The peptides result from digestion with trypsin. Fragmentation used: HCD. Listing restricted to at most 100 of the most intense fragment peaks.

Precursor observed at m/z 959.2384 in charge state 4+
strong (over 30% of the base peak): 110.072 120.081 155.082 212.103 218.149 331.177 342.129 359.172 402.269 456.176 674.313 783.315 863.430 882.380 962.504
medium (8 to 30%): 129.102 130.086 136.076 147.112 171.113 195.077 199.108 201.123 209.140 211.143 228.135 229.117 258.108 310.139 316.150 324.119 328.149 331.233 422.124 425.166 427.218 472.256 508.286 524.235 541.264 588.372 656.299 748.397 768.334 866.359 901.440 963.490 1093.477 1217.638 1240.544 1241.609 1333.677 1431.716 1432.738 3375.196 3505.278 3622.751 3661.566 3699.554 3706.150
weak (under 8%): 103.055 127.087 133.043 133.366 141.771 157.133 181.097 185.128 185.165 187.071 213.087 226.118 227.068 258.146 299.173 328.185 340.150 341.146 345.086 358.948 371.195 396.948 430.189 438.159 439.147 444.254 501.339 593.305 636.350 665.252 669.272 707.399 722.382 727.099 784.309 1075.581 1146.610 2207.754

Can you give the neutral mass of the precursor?
Evaluating 4 × (m/z − 1.00728) gives 3832.924 Da.

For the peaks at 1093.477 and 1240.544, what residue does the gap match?
The residue mass of phenylalanine (F) is 147.068, which matches the gap of 147.067.

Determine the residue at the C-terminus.
Lysine, written K.

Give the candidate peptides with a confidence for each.
1) NPEDPTEVPGGFLSDLNLASLHVVDAALVDC(cam)SVALAK (99%)

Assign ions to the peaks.
147.112 y1
218.149 y2
331.233 y3
402.269 y4
501.339 y5
588.372 y6
748.397 y7
863.430 y8
962.504 y9
1075.581 y10
1146.610 y11
1217.638 y12
212.103 b2
341.146 b3
456.176 b4
783.315 b7
882.380 b8
1093.477 b11
1240.544 b12
129.102 y1-H2O
130.086 y1-NH3
201.123 y2-NH3
195.077 b2-NH3
324.119 b3-NH3
438.159 b4-H2O
439.147 b4-NH3
127.087 PG-CO internal
155.082 PG internal
157.133 LA-CO internal
171.113 VA internal
181.097 PT-H2O internal
185.128 LA internal
187.071 DA internal
199.108 PT internal
213.087 DP internal
228.135 LN internal
229.117 EV internal
258.108 DAA internal
258.146 SVA internal
299.173 NLA internal
310.139 PTE-H2O internal
316.150 LSD internal
328.149 PTE internal
328.185 LVD internal
342.129 PED internal
359.172 PGGF internal
371.195 DAAL internal
427.218 PTEV internal
430.189 SDLN internal
472.256 PGGFL internal
669.272 PEDPTE internal
110.072 imm(H)
120.081 imm(F)
133.043 imm(C(cam))